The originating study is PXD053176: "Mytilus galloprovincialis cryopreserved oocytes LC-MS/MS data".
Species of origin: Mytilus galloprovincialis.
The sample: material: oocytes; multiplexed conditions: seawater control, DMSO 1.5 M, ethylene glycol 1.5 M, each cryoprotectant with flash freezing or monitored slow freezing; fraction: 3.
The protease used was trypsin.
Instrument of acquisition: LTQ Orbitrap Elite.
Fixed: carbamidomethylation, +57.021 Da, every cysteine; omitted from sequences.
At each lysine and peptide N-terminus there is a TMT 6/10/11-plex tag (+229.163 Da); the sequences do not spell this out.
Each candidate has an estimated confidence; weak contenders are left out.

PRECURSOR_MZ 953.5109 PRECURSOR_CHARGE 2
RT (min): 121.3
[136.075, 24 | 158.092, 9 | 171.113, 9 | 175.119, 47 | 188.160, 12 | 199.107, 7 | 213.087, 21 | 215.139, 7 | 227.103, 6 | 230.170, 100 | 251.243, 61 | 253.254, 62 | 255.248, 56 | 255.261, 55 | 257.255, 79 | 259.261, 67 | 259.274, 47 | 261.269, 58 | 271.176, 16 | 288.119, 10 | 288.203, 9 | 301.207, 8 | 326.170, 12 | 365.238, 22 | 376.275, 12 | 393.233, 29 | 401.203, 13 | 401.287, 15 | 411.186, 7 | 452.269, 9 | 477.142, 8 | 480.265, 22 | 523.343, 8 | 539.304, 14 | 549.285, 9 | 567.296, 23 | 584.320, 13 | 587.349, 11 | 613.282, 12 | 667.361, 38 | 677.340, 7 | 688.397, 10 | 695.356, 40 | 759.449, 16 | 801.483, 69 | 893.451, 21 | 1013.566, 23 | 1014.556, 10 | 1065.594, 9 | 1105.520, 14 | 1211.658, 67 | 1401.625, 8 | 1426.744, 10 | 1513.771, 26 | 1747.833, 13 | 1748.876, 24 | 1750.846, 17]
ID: YSSQPTPDITGEIIR (prob. 99%)
Modified residues: only the fixed ones | Molecular formula: C81[13C]4H137N20[15N]O28 | Precursor error: +1.4 ppm | Matched intensity: 51% | Cleavages seen: 11 of 14 | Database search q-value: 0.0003 | Species: Mytilus galloprovincialis | Observed mass: 1905.007 Da
Matched peaks: 230.170 [tag ion], 801.483 [y7], 1211.658 [y11], 175.119 [y1], 695.356 [b4], 667.361 [a4], 393.233 [b1], 1513.771 [y14], 136.075 [imm Y], 567.296 [b3], 1013.566 [y9], 480.265 [b2], 365.238 [a1], 893.451 [b6], 271.176 [y2-NH3], 401.287 [y3], 539.304 [a3], 401.203 [internal-ITGE], 326.170 [internal-PDI], 613.282 [internal-PDITGE], 587.349 [y5], 688.397 [y6], 1426.744 [y13], 288.119 [internal-TGE], 452.269 [a2], 549.285 [b3-H2O], 158.092 [y1-NH3], 288.203 [y2], 677.340 [b4-H2O], 411.186 [internal-PTPD]